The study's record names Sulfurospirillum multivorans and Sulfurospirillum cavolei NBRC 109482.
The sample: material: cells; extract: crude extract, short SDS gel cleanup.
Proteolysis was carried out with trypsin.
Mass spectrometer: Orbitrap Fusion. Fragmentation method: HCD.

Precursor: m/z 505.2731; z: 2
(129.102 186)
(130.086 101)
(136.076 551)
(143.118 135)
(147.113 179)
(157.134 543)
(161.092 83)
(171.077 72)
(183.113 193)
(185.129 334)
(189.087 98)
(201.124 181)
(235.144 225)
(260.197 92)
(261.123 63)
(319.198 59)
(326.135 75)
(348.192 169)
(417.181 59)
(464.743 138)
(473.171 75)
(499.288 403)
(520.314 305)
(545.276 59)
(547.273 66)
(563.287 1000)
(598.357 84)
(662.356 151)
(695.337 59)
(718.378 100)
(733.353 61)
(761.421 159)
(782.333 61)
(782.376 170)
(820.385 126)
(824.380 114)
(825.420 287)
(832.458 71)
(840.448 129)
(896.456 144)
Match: LAYVPM(ox)TAK, 99%
Mods: oxidation on M6 | Theoretical neutral mass: 1008.5314 Da | Cleavages seen: 6 of 8 | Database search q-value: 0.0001 | Observed mass: 1008.532 Da | Residues whose order the peaks leave open: P5-M6, T7-A8
Ion assignments: 129.102 is y(1)-H2O, 130.086 is y(1)-NH3, 136.076 is immonium Y, 147.113 is y(1), 157.134 is a(2), 185.129 is b(2), 201.124 is y(2)-NH3, 319.198 is y(3), 348.192 is b(3), 417.181 is int PM(ox)TA, 499.288 is y(5)-CH4SO, 545.276 is y(5)-H2O, 563.287 is y(5), 598.357 is y(6)-CH4SO, 662.356 is y(6), 761.421 is y(7)-CH4SO, 825.420 is y(7), 832.458 is y(8)-CH4SO, 896.456 is y(8)